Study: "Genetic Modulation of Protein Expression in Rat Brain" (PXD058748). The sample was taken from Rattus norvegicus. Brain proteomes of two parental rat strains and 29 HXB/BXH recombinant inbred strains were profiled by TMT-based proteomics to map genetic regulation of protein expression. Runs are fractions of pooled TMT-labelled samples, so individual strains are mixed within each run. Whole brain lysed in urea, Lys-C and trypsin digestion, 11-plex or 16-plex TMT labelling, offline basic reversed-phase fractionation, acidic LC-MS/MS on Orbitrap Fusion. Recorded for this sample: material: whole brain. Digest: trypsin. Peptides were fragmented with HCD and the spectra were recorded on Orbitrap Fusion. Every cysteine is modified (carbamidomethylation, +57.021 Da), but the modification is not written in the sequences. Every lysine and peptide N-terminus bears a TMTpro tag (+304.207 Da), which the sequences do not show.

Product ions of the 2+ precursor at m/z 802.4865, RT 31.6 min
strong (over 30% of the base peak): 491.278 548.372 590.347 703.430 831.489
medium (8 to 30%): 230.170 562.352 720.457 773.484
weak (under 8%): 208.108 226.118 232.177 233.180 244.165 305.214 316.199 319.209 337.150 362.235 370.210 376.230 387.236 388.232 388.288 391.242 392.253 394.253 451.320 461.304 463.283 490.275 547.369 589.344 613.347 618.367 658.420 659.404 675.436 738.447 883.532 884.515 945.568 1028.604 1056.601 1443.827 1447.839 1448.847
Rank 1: GEVLQPQPK (confident)
Elemental formula: C60[13C]14H124N14[15N]4O20 | Calculated mass: 1602.9590 Da | Mass error: -0.4 ppm | Intensity explained: 82% | Organism: Rattus norvegicus | Measured neutral mass: 1602.958 Da
Peak assignments: 226.118 is internal-QP, 305.214 is tag ion, 362.235 is b1, 451.320 is y1, 463.283 is a2, 491.278 is b2, 548.372 is y2, 562.352 is a3, 590.347 is b3, 658.420 is y3-18, 659.404 is y3-17, 675.436 is a4, 703.430 is b4, 773.484 is y4, 831.489 is b5, 884.515 is y5-17, 1028.604 is a7, 1056.601 is b7